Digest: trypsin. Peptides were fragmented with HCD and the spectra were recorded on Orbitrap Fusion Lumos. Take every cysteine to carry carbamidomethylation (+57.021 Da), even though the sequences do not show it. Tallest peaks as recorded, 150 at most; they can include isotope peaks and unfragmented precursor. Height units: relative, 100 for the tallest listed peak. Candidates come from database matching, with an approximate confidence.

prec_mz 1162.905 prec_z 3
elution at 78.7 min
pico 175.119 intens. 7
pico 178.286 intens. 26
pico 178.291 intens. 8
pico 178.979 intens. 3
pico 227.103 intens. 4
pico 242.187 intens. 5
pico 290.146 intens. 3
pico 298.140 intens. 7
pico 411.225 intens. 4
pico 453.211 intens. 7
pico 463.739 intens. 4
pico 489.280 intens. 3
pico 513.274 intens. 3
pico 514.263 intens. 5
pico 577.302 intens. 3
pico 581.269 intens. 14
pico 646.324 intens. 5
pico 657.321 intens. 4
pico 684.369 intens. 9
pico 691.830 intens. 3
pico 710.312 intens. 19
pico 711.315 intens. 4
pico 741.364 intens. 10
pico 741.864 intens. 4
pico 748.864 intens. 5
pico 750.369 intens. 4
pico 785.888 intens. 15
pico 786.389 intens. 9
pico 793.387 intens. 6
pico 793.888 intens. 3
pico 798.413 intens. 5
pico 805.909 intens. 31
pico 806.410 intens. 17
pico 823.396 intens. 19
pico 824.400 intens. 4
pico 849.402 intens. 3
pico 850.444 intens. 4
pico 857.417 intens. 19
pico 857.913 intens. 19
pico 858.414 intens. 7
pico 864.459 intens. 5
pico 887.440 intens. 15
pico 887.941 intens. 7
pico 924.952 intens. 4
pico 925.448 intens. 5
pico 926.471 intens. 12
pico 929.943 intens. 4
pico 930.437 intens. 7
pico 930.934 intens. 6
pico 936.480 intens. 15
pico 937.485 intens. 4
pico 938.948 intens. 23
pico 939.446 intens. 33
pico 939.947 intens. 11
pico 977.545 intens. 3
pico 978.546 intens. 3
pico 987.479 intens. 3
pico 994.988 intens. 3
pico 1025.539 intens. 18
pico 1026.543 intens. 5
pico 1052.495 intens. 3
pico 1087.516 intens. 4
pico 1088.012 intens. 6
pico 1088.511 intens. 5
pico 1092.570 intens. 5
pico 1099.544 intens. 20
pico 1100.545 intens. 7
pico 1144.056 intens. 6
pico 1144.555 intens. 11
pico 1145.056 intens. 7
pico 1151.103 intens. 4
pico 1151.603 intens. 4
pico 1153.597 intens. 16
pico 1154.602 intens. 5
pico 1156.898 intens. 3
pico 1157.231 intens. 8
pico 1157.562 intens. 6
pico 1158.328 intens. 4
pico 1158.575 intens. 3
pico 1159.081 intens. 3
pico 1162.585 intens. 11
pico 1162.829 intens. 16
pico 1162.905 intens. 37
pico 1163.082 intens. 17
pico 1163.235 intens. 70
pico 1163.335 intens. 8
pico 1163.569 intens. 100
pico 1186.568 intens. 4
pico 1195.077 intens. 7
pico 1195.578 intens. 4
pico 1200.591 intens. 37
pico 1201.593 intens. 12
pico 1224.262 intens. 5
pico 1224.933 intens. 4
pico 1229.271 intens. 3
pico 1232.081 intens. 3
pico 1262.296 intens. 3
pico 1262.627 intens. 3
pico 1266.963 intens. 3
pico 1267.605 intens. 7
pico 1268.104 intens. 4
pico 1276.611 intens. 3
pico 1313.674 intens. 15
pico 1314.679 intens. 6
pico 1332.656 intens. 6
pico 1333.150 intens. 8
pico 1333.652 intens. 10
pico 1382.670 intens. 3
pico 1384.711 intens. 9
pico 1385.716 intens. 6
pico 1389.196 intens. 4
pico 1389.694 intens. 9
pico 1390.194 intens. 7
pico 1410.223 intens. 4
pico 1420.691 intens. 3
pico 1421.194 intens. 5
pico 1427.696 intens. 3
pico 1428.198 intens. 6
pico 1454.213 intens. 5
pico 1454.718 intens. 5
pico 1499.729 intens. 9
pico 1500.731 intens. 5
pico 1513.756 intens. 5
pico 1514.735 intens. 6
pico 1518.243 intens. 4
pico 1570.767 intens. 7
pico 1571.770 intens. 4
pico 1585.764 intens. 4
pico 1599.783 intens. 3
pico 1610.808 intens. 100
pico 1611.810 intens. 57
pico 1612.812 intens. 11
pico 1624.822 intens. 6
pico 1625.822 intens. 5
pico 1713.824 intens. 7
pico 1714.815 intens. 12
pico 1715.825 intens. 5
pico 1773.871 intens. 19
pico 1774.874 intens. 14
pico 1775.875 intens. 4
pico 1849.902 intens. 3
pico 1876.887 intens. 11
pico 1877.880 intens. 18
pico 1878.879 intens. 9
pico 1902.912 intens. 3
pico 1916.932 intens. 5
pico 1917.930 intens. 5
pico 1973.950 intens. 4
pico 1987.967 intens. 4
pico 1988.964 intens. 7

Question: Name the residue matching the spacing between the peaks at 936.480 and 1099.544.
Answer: The residue matching the gap of 163.064 is tyrosine (Y), residue mass 163.063.

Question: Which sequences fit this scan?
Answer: RIEDGINQVQCSVAE[Methyl]YPEAITYLLEQYDR
P(correct): 0.90

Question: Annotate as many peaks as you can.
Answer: 175.119 is y1, 227.103 is internal-PE, 290.146 is y2, 298.140 is internal-PEA, 411.225 is internal-PEAI, 453.211 is y3, 463.739 is b8 2+, 513.274 is b9 2+, 514.263 is b4, 577.302 is b10 2+, 581.269 is y4, 657.321 is b11 2+, 684.369 is b6, 691.830 is b12-H2O 2+, 710.312 is y5, 711.315 is y5 iso1, 741.364 is b13-H2O 2+, 741.864 is b13-H2O 2+ iso1, 748.864 is y12-NH3 2+, 750.369 is b13 2+, 785.888 is b14 2+, 786.389 is b14 2+ iso1, 798.413 is b7, 805.909 is y13 2+, 806.410 is y13 2+ iso1, 823.396 is y6, 824.400 is y6 iso1, 857.417 is b15 2+, 857.913 is b15 2+ iso1, 858.414 is b15 2+ iso2, 887.440 is y14 2+, 887.941 is y14 2+ iso1, 926.471 is b8, 929.943 is b16-H2O 2+, 930.437 is b16-NH3 2+, 930.934 is b16-NH3 2+ iso1, 936.480 is y7, 937.485 is y7 iso1, 938.948 is b16 2+, 939.446 is b16 2+ iso1, 939.947 is b16 2+ iso2, 987.479 is b17 2+, 1025.539 is b9, 1026.543 is b9 iso1, 1087.516 is b19 2+, 1088.012 is b19 2+ iso1, 1088.511 is b19 2+ iso2, 1099.544 is y8, 1100.545 is y8 iso1, 1144.056 is b20 2+, 1144.555 is b20 2+ iso1, 1145.056 is b20 2+ iso2, 1153.597 is b10, 1154.602 is b10 iso1, 1156.898 is precursor-H2O 3+, 1157.231 is precursor-H2O 3+ iso1, 1157.562 is precursor-H2O 3+ iso2, 1162.905 is precursor 3+, 1163.235 is precursor 3+ iso1, 1163.569 is precursor 3+ iso2, 1200.591 is y9, 1201.593 is y9 iso1, 1267.605 is b22-NH3 2+, 1268.104 is b22-NH3 2+ iso1, 1313.674 is y10, 1314.679 is y10 iso1, 1332.656 is b23 2+, 1333.150 is b23 2+ iso1, 1333.652 is b23 2+ iso2, 1384.711 is y11, 1385.716 is y11 iso1, 1389.196 is b24 2+, 1389.694 is b24 2+ iso1, 1390.194 is b24 2+ iso2, 1499.729 is b13, 1500.731 is b13 iso1, 1513.756 is y12, 1570.767 is b14, 1571.770 is b14 iso1, 1610.808 is y13, 1611.810 is y13 iso1, 1612.812 is y13 iso2, 1713.824 is b15, 1714.815 is b15 iso1, 1715.825 is b15 iso2, 1773.871 is y14, 1774.874 is y14 iso1, 1775.875 is y14 iso2, 1876.887 is b16, 1877.880 is b16 iso1, 1878.879 is b16 iso2, 1916.932 is y15, 1917.930 is y15 iso1, 1973.950 is b17, 1987.967 is y16, 1988.964 is y16 iso1

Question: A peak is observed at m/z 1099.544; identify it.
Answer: The ion y8 accounts for m/z 1099.544: the last 8 residues (YLLEQYDR), charge 1+.

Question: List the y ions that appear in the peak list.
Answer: y1, y2, y3, y4, y5, y6, y7, y8, y9, y10, y11, y12, y13, y14, y15 and y16.

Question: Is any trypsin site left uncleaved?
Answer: 1, on the C-terminal side of R1.